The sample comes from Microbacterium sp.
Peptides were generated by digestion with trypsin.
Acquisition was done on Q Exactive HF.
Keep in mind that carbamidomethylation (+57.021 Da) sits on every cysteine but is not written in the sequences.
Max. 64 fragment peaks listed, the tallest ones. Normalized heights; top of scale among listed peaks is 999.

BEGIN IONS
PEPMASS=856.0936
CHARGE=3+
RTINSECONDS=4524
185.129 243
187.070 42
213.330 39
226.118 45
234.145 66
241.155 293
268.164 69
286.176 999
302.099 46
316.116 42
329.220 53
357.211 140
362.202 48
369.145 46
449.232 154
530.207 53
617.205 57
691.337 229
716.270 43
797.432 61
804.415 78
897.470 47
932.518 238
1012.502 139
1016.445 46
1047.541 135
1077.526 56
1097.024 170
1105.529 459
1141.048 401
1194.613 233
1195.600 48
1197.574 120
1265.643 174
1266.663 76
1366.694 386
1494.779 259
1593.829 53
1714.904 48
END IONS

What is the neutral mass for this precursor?
Using (m/z − 1.00728) × 3, the mass is 2565.259 Da.

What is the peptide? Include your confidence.
TALAGEDDEAVKTAFDKLNQSQSK
P(correct): 99%

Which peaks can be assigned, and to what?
{"286.176": "b3", "1105.529": "y20^2+", "1141.048": "y21^2+", "1366.694": "y12", "1494.779": "y13", "185.129": "internal-AL", "932.518": "y8", "1194.613": "y10", "691.337": "y6", "1265.643": "y11", "1097.024": "y20-NH3^2+", "449.232": "y4", "357.211": "b4", "1012.502": "y18^2+", "1047.541": "y9", "1197.574": "y22^2+", "804.415": "y7", "268.164": "b3-H2O", "234.145": "y2", "797.432": "y14^2+", "329.220": "a4", "362.202": "y3", "897.470": "y16^2+", "302.099": "internal-GED", "187.070": "internal-GE"}